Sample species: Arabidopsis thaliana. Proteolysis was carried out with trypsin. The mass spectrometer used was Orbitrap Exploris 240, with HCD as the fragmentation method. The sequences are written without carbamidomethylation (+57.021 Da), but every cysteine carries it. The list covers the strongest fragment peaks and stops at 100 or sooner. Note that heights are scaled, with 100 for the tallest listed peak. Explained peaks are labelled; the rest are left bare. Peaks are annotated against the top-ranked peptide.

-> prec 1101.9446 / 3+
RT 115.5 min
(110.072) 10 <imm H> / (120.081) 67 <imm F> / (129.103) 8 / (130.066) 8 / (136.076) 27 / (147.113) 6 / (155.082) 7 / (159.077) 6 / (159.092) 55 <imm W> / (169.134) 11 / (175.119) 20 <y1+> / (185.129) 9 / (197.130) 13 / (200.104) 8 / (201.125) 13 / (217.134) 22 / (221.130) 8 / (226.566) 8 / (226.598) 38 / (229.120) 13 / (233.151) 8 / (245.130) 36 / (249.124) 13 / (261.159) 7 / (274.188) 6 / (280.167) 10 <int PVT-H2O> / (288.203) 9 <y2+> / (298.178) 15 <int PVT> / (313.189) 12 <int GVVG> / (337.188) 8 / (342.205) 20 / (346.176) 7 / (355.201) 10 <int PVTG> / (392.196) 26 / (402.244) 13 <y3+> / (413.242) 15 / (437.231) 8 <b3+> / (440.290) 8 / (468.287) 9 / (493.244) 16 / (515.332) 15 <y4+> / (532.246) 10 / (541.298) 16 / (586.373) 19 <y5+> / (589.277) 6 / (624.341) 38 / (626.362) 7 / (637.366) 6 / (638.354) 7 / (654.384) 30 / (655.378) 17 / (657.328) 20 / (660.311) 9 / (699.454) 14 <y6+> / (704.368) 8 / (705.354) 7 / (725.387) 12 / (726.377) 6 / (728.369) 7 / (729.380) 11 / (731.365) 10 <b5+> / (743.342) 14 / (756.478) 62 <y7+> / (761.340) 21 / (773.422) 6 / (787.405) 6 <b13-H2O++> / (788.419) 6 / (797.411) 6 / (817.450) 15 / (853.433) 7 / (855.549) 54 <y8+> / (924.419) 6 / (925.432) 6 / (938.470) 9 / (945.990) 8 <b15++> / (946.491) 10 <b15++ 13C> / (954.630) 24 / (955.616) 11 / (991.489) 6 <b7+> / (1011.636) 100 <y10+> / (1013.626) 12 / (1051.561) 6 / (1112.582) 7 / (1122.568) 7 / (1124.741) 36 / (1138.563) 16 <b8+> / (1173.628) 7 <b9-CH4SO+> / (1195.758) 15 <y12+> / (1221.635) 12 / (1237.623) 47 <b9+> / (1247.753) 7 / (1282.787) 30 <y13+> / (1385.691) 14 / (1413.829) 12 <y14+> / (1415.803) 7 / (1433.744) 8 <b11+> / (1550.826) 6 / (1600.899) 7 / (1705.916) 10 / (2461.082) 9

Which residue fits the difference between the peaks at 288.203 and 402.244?
Spacing 114.041 -> asparagine (N), residue mass 114.043.

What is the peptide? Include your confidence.
WLHFFM(ox)LFVPVTGLWMSALGVVGLALNLR
Certainty: firm, 99%
Not ruled out: none in contention

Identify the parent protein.
Photosystem II D2 protein (psbD, P56761), residues 267 to 295.

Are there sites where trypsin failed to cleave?
There are none.